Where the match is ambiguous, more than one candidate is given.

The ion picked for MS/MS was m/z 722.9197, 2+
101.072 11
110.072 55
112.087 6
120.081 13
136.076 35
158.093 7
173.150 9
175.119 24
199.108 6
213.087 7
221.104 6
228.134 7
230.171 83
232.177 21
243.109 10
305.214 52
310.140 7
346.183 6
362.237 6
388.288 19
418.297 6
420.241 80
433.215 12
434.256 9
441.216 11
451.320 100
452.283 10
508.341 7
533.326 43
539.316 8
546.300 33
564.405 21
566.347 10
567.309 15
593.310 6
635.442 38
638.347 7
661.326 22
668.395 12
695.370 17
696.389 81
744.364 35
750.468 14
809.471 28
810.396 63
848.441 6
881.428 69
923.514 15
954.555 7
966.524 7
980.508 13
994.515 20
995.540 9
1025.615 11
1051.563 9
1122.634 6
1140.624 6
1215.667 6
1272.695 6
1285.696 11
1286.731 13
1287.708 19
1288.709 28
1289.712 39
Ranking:
1. [+304.2071]-DFQDAIK[+304.2071] [0.99]
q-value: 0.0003
Residues whose order the peaks leave open: none
Explained peaks:
101.072 11 imm Q
110.072 55 unassigned
112.087 6 unassigned
120.081 13 imm F
136.076 35 unassigned
158.093 7 unassigned
173.150 9 unassigned
175.119 24 unassigned
199.108 6 unassigned
213.087 7 unassigned
221.104 6 unassigned
228.134 7 unassigned
230.171 83 unassigned
232.177 21 unassigned
243.109 10 unassigned
305.214 52 whole tag
310.140 7 unassigned
346.183 6 unassigned
362.237 6 unassigned
388.288 19 unassigned
418.297 6 unassigned
420.241 80 b_1+
433.215 12 unassigned
434.256 9 unassigned
441.216 11 unassigned
451.320 100 y_1+
452.283 10 unassigned
508.341 7 unassigned
533.326 43 unassigned
539.316 8 a_2+
546.300 33 unassigned
564.405 21 y_2+
566.347 10 unassigned
567.309 15 b_2+
593.310 6 unassigned
635.442 38 y_3+
638.347 7 unassigned
661.326 22 unassigned
668.395 12 unassigned
695.370 17 b_3+
696.389 81 unassigned
744.364 35 unassigned
750.468 14 y_4+
809.471 28 unassigned
810.396 63 b_4+
848.441 6 unassigned
881.428 69 b_5+
923.514 15 unassigned
954.555 7 unassigned
966.524 7 a_6+
980.508 13 unassigned
994.515 20 b_6+
995.540 9 unassigned
1025.615 11 unassigned
1051.563 9 unassigned
1122.634 6 unassigned
1140.624 6 unassigned
1215.667 6 unassigned
1272.695 6 unassigned
1285.696 11 unassigned
1286.731 13 unassigned
1287.708 19 unassigned
1288.709 28 unassigned
1289.712 39 unassigned
Likely interfering peptide: [+304.2071]-DLYINQAVHM[+15.9949]DISGNR (3+, m/z 722.70): y_1+ 175.119, y_3+ 346.183, y_4+ 433.215, b_2+ 533.326, y_5+ 546.300, y_6+ 661.326, b_3+ 696.389, b_4+ 809.471, b_5+ 923.514

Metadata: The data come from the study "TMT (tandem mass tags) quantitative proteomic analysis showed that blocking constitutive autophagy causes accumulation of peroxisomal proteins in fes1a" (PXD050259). Taxonomy: Arabidopsis thaliana. Conditions of this sample: material: seedlings; medium: MS solid medium. The proteins had been digested by trypsin. Mass spectrometer: Q Exactive HF. Fragmentation method: HCD.